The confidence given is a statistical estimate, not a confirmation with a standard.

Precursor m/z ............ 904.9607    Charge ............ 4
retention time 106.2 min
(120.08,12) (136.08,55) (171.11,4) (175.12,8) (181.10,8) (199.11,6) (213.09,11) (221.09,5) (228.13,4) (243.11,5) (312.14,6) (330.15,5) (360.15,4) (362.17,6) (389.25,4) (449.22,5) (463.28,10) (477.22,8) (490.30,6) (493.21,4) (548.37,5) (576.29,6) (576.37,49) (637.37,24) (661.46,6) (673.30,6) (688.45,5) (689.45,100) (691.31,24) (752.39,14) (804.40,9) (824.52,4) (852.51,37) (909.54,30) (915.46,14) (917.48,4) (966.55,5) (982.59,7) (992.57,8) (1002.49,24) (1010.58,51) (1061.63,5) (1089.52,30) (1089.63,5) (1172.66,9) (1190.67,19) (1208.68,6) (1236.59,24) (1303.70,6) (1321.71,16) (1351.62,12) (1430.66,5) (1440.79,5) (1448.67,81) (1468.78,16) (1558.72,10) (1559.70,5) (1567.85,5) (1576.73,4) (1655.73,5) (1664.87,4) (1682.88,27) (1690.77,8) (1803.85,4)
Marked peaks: imm F 120.08, imm Y 136.08, int TP-28 171.11, y(1) 175.12, int TP-18 181.10, int TP 199.11, int PD 213.09, int YG 221.09, int LN 228.13, int NQ 243.11, int PTM-18 312.14, int PTM 330.15, int PDF 360.15, int FVD 362.17, y(3) 389.25, b(2) 463.28, int PTMF 477.22, y(4) 490.30, int MFVD 493.21, a(3) 548.37, int PTMFV 576.29, b(3) 576.37, y(5) 637.37, a(4) 661.46, b(4) 689.45, int PTMFVD 691.31, y(6) 752.39, a(5) 824.52, b(5) 852.51, b(6) 909.54, y(7) 915.46, a(7) 982.59, b(7)-18 992.57, y(8) 1002.49, b(7) 1010.58, y(9) 1089.52, b(8)-18 1089.63, b(9)-18 1190.67, b(9) 1208.68, y(10) 1236.59, b(10)-18 1321.71, y(11) 1351.62, y(12)-18 1430.66, y(12) 1448.67, b(11)-18 1468.78, y(13)-18 1558.72, y(13)-17 1559.70, b(12)-18 1567.85, y(13) 1576.73, b(13)-18 1682.88, y(14) 1690.77, y(15) 1803.85
ID: (+304.21)-GTLLYGTPTMFVDILNQPDFSSYDFTTIR, probability 99%
PTMs: a TMTpro tag on the N-terminus | Elemental formula: C160[13C]7H251N35[15N]2O50S | Neutral mass: 3615.814 Da | Residues whose order the peaks leave open: G1-T2, P8-T9, M10-I14, T27-I28

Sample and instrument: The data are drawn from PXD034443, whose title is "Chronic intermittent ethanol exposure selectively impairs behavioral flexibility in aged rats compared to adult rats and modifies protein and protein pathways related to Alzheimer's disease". The sample material stems from Rattus norvegicus. Recorded for this sample: material: hippocampus; time: young adult (8 weeks old at start); tmt mix: ethanol gavage and water gavage rats; fraction: 14. The protease here was trypsin. MS used: Q Exactive HF.